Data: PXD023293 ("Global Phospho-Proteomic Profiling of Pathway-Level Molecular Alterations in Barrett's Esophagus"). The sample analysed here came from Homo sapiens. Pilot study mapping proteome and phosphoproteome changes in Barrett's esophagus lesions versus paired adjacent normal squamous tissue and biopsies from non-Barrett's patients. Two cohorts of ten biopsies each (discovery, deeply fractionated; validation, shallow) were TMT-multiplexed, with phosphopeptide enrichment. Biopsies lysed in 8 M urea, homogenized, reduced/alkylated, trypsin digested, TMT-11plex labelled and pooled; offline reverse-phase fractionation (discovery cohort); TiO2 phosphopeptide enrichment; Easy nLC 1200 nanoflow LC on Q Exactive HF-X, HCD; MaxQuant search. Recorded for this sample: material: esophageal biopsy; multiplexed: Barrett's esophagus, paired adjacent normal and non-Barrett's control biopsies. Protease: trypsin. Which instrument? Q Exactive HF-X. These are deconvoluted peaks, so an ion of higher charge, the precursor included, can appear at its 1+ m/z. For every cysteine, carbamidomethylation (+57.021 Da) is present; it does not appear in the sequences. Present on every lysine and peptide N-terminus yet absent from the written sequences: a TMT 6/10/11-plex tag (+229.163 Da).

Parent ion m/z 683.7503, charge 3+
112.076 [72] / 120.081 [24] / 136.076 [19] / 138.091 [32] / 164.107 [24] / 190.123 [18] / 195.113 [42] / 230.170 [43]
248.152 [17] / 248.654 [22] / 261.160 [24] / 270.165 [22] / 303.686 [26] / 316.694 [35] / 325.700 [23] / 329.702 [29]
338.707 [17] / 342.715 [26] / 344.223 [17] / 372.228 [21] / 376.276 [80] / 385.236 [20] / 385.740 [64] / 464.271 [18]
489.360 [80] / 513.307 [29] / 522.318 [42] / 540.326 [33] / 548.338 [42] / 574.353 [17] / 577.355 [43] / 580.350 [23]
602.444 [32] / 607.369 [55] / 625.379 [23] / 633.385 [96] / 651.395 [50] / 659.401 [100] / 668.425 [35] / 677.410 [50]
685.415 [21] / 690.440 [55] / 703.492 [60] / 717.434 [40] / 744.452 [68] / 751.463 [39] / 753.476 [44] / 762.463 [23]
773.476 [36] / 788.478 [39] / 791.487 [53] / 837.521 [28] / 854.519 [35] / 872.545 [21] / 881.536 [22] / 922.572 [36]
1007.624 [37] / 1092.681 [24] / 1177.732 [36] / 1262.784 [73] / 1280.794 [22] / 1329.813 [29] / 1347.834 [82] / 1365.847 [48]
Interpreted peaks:
y(1): 376.28
y(2): 489.36
y(3): 602.44
y(4): 703.49
y(8)++: 580.35
b(2): 464.27
b(3): 577.36
b(4): 690.44
b(5): 791.49
b(5)-H2O: 773.48
b(6)-H2O: 872.55
immonium F: 120.08
tag ion: 230.17
Putative peptide: FSILTVNNDITLLK (confidence 0.99)
Mods: only the fixed ones
Monoisotopic mass: 2048.2287 Da
Bond coverage: 9 of 13
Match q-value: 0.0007